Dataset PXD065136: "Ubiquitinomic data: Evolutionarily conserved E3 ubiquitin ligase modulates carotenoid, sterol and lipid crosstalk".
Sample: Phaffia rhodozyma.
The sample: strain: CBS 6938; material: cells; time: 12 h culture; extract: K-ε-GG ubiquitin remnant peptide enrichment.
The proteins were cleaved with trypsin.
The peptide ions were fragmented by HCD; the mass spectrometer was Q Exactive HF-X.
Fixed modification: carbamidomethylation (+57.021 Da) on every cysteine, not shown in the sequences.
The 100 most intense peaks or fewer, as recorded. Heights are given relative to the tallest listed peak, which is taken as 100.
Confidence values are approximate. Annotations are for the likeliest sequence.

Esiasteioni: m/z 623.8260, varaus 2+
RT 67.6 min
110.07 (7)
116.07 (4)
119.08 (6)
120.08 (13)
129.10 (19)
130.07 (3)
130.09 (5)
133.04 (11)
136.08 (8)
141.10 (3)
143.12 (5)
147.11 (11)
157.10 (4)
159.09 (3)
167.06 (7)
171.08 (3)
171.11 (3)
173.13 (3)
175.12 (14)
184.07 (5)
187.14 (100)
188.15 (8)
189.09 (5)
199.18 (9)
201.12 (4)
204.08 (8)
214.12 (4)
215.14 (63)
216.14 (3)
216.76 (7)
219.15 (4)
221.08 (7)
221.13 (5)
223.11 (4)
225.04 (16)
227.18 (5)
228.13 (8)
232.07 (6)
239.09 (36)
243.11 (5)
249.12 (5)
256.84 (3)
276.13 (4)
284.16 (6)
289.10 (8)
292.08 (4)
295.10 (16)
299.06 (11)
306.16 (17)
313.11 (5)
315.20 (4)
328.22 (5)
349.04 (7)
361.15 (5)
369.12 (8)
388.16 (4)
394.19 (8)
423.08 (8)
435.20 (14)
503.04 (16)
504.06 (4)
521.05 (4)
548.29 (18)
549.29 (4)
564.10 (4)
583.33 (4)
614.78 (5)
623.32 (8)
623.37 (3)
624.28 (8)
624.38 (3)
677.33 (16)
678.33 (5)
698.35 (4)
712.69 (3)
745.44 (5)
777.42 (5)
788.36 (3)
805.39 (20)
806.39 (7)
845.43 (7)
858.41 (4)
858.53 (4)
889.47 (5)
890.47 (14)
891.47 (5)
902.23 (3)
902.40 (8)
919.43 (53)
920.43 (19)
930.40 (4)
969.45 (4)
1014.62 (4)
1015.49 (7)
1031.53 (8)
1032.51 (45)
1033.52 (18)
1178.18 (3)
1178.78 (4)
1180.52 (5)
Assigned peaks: 175.12 y(1) +R; 306.16 y(2) +M; 435.20 y(3) +E; 548.29 y(4) +I; 677.33 y(5) +E; 805.39 y(6) +Q; 919.43 y(7) +N; 1032.51 y(8) +L; 215.14 b(2) +TL; 328.22 b(3) +L; 788.36 y(6)-NH3; 394.19 y(6)-H2O²⁺; 902.40 y(7)-NH3; 1015.49 y(8)-NH3; 187.14 a(2); 199.18 int(LL-CO); 227.18 int(LL); 228.13 int(LN); 243.11 int(NQ); 188.15 a(2) isotope; 216.14 b(2) isotope; 549.29 y(4) isotope; 678.33 y(5) isotope; 806.39 y(6) isotope; 920.43 y(7) isotope; 1033.52 y(8) isotope
Peptide call: TLLNQEIEMR (0.99)
Calculated mass: 1245.6387 Da; Precursor error: -1.0 ppm; Bond coverage: 8 of 9; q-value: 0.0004; Protein: Transcription regulator HTH, APSES-type DNA-binding domain (A0A0F7SIS1); Location: 745-754; Observed mass: 1245.637 Da